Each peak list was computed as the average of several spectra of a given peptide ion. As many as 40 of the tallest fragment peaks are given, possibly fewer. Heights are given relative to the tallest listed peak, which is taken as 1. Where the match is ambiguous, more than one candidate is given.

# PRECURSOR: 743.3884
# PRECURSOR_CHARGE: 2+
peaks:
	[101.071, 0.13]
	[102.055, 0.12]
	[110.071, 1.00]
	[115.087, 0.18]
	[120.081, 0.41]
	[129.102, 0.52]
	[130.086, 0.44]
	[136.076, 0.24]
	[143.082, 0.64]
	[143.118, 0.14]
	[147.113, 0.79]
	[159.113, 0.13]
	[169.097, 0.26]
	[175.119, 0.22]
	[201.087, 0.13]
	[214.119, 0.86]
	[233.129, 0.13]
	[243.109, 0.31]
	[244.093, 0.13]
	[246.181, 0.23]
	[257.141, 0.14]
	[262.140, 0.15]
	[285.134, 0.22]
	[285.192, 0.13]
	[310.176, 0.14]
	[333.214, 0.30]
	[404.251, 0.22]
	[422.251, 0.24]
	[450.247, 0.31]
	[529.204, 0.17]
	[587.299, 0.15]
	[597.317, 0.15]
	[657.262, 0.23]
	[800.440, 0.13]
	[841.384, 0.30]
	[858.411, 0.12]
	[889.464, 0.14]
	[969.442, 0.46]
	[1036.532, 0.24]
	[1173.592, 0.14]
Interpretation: AAAVHFEDQLASVK
Posterior probability: 99%
Modified residues: none | Molecular formula: C66H104N18O21 | Monoisotopic mass: 1484.7623 Da | Share of listed intensity explained: 78% | Protein: Isocitrate lyase (aceA, P0A9G6) | Residues: 180-193 | Order not shown by the fragments: E7-D8
Fragment annotation: imm. H 110.071, b3 214.119, y1 147.113, b2 143.082, y1-H2O 129.102, b9 969.442, y1-NH3 130.086, imm. F 120.081, b5 450.247, b8 841.384, y3 333.214, a5 422.251, y9 1036.532, y2 246.181, int(HF) 285.134, y4 404.251, a2 115.087, int(HFED) 529.204, b6 597.317, y10²⁺ 587.299, y8 889.464, y10 1173.592, int(HF-CO) 257.141, imm. Q 101.071, int(DQ) 244.093, imm. E 102.055

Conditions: The sample was taken from Escherichia coli. Fragmentation was carried out by HCD.